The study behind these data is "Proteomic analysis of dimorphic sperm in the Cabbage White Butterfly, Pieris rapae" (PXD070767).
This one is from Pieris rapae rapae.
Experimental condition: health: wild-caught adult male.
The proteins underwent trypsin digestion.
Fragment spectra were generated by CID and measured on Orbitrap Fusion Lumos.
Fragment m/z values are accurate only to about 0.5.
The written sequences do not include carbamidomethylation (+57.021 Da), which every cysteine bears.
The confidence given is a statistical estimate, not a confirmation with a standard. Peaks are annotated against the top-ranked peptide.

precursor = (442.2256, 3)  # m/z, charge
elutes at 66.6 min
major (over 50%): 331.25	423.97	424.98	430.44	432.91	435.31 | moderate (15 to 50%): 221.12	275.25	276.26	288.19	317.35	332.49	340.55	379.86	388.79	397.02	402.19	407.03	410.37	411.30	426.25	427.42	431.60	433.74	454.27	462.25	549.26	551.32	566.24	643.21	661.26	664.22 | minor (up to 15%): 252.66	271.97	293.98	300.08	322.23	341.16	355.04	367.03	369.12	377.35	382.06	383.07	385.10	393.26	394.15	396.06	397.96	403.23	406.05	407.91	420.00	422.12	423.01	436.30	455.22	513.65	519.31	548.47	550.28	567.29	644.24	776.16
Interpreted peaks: {"y2+ +LR": 288.19, "y3+ +N": 402.19, "y4+ +F": 549.26, "y5+ +D": 664.22, "b5+": 661.26, "b5++": 331.25, "b6++ +D": 388.79, "b8++ or y8-H2O++": 519.31, "y3+ M+1": 403.23}
Best hit: IRDFEDFNLR
Chance of being right: 0.99
Mods: none | Molecular formula: C59H89N17O18 | Theoretical neutral mass: 1323.6571 Da | Share of listed intensity explained: 17% | Protein: Uncharacterized protein (PIBRA_LOCUS1963, A0A9P0SZU2) | Location: 40-49 | Precursor neutral mass: 1323.655 Da | Order taken from the database: I1-E5, L9-R10